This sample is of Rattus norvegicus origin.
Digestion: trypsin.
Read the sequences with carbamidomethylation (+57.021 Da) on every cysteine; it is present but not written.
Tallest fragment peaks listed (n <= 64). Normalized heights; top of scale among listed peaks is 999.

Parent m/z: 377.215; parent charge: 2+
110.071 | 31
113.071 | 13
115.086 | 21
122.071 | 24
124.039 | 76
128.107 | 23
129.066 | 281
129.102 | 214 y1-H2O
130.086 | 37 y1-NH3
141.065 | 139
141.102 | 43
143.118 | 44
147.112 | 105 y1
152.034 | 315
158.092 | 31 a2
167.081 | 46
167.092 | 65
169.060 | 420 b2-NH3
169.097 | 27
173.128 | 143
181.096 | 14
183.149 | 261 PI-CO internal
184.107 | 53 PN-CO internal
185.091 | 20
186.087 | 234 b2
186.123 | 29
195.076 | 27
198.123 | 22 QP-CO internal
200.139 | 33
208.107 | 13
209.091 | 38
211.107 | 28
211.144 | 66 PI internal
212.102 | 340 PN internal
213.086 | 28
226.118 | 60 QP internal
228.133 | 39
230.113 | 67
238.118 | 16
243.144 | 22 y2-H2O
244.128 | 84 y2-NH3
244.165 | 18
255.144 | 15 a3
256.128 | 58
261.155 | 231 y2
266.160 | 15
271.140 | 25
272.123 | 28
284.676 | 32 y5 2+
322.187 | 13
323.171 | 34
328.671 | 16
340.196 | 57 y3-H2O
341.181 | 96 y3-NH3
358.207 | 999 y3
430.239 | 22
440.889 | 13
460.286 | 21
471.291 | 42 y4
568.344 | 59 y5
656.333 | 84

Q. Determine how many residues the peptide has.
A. Length: 7 residues.

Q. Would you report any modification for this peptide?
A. No modifications to list.

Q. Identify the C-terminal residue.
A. Lysine (K)

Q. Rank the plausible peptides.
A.
#1 GQPIPNK - 0.99

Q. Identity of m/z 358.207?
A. m/z 358.207 is labelled y3, which refers to the last 3 residues (PNK), charge 1+.

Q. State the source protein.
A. Alpha-1-macroglobulin (A1m, Q63041), residues 375 to 381; it is shared, with other genes numbering 3.

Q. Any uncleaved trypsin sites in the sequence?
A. No missed sites.